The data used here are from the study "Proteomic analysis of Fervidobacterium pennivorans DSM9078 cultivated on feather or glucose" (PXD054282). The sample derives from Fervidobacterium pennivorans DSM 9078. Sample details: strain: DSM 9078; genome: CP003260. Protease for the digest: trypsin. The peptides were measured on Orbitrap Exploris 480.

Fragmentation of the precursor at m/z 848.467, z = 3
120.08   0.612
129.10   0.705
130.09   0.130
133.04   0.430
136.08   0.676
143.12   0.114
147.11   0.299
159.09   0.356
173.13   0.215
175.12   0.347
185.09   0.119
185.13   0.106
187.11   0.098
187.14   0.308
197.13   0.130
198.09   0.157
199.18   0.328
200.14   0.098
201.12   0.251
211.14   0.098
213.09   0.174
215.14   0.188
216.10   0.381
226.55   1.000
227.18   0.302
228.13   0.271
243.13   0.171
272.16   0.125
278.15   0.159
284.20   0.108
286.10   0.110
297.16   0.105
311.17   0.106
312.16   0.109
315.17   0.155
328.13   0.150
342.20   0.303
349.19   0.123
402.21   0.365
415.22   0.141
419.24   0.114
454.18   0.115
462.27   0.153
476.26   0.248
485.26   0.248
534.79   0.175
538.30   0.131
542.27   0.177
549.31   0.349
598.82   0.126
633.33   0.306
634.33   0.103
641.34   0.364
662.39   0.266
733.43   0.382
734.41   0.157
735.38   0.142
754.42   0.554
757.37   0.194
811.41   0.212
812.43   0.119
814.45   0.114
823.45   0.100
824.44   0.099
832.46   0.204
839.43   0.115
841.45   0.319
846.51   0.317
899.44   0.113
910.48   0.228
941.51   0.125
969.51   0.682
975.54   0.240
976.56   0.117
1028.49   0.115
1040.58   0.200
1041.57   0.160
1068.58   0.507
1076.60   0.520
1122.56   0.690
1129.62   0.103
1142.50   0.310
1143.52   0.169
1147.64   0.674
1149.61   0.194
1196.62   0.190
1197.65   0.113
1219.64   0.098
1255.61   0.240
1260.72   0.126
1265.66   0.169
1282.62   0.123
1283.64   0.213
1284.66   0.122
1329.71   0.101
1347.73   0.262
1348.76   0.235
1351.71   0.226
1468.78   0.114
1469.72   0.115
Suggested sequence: QRQEVISQVQSIATEIAISLAMK
Conf.: secure, 99%
Not ruled out: nothing close
Mods: none | Formula: C109H191N31O36S | Matched intensity: 42% | Bonds covered: 19 of 22 | Source protein: ATP synthase subunit b (atpF, H9UB89) | Position in protein: 115-137 | Residues whose order the peaks leave open: Q1-E4
Labelled peaks:
129.10 y_1-H2O
130.09 y_1-NH3
147.11 y_1
278.15 y_2
297.16 internal SQV-H2O
315.17 internal SQV
342.20 internal EVI
349.19 y_3
462.27 y_4
476.26 b_8-H2O++
485.26 b_8++
534.79 b_9++
542.27 b_4
549.31 y_5
598.82 b_10++
633.33 b_11-H2O++
641.34 b_5
662.39 y_6
733.43 y_7
734.41 b_13++
754.42 b_6
823.45 b_7-H2O
824.44 b_7-NH3
841.45 b_7
846.51 y_8
941.51 b_17++
969.51 b_8
975.54 y_9
1040.58 a_9
1041.57 b_19++
1068.58 b_9
1076.60 y_10
1129.62 y_11-H2O
1147.64 y_11
1196.62 b_10
1260.72 y_12
1265.66 b_11-H2O